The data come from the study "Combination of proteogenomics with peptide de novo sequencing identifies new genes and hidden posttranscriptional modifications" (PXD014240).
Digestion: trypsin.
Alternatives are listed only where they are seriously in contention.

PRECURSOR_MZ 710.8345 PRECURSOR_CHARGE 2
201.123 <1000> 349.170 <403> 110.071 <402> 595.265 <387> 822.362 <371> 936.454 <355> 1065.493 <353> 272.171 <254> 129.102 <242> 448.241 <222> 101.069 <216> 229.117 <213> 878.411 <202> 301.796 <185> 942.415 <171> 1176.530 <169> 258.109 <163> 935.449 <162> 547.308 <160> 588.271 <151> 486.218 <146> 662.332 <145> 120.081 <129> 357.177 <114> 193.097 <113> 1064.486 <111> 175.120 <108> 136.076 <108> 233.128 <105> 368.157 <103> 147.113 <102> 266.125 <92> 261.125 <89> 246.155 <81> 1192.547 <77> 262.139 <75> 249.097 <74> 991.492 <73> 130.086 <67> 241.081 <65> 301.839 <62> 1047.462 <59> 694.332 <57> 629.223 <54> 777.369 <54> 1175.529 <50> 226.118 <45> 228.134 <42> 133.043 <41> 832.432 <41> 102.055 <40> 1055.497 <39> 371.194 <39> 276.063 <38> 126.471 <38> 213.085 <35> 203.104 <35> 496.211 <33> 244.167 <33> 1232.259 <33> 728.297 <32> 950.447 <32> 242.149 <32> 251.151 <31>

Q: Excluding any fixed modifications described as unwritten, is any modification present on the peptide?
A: Yes. Mods: carbamidomethylation on C6.

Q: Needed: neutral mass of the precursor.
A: 1419.654 Da, found by subtracting 1.00728 from the m/z and multiplying the difference by 2.

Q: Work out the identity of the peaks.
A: 147.113 [y1+], 262.139 [y2+], 349.170 [y3+], 448.241 [y4+], 547.308 [y5+], 662.332 [y6+], 822.362 [y7+], 935.449 [y8+], 1064.486 [y9+], 1192.547 [y10+], 229.117 [b2+], 357.177 [b3+], 486.218 [b4+], 129.102 [y1-H2O+], 130.086 [y1-NH3+], 1047.462 [y9-NH3+], 1175.529 [y10-NH3+], 588.271 [y10-NH3++], 201.123 [a2+], 242.149 [internal IQ], 258.109 [internal QE], 276.063 [internal C[+57.0215]D], 371.194 [internal IQE], 102.055 [imm. E], 133.043 [imm. C(cam)]

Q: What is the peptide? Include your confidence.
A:
* DIQELC[+57.0215]DVVSDK (99%)